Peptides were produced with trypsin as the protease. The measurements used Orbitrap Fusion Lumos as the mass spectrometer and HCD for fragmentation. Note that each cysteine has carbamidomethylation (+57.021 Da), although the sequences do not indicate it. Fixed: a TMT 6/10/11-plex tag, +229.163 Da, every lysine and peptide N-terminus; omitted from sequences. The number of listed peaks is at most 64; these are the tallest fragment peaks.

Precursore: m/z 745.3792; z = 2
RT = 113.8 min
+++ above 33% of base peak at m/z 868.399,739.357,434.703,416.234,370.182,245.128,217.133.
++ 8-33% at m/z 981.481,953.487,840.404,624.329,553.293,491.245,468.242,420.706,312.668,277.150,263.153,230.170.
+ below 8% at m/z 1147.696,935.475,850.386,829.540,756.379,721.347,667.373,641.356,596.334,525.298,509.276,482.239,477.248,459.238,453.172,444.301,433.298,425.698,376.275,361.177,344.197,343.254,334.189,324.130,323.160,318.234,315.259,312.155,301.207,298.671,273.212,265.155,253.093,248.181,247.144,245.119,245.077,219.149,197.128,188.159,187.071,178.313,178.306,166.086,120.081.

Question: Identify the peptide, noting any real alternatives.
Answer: ADHADEIPFVF (99%)

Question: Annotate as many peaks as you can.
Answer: 370.182 -> b5^2+, 434.703 -> b6^2+, 868.399 -> b6, 739.357 -> b5, 217.133 -> PF-28 internal, 245.128 -> PF internal, 416.234 -> b2, 553.293 -> b3, 840.404 -> a6, 230.170 -> cleaved tag, 624.329 -> b4, 981.481 -> b7, 953.487 -> a7, 491.245 -> b7^2+, 344.197 -> PFV internal, 525.298 -> a3, 425.698 -> b6-18^2+, 265.155 -> y2, 301.207 -> b1, 361.177 -> b5-18^2+, 596.334 -> a4, 166.086 -> y1, 247.144 -> y2-18, 721.347 -> b5-18, 482.239 -> b7-18^2+, 245.077 -> DE internal, 850.386 -> b6-18, 120.081 -> F immonium, 273.212 -> a1, 187.071 -> AD internal, 453.172 -> HADE internal, 509.276 -> y4, 324.130 -> DHA internal, 253.093 -> DH internal

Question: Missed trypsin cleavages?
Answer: No, none.

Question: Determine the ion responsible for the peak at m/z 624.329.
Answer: m/z 624.329: b4, the first 4 residues (ADHA), charge 1+.

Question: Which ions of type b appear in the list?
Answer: b1, b2, b3, b4, b5, b6 and b7.

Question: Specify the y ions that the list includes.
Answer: y1, y2 and y4.